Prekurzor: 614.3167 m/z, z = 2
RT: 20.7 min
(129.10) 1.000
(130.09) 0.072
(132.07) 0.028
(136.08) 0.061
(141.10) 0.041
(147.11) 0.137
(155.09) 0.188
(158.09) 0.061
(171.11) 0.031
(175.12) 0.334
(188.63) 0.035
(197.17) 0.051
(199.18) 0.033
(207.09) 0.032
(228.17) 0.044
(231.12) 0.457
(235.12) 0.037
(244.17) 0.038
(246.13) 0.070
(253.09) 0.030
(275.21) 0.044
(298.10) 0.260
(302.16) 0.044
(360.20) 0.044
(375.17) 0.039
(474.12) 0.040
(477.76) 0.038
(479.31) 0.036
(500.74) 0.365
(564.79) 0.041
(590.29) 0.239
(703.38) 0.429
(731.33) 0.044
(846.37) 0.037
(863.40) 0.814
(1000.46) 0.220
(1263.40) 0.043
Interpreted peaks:
y1 +R: 175.12
y3 +NA: 360.20
y5 +TE: 590.29
y6 +I: 703.38
y7 +C(cam): 863.40
y8 +H: 1000.46
y8^2+: 500.74
y9^2+ +K: 564.79
b2 +VK: 228.17
y1-NH3: 158.09
y7-NH3: 846.37
internal HC(cam): 298.10
internal C(cam)IT: 375.17
Matches: {"VKHC(cam)ITENAR": "99%"}
Theoretical neutral mass: 1226.6190 Da
Error: -0.1 ppm
Bond coverage: 7 of 9
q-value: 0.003
Organism: Treponema denticola
Stretches of unproven order: T6-E7, N8-A9

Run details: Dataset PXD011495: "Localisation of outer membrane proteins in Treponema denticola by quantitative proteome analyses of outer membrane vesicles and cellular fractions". The origin of the sample is Treponema denticola ATCC 35405. Conditions of this sample: strain: ATCC 35405. Digestion: trypsin. Instrument and fragmentation method: Q Exactive, HCD.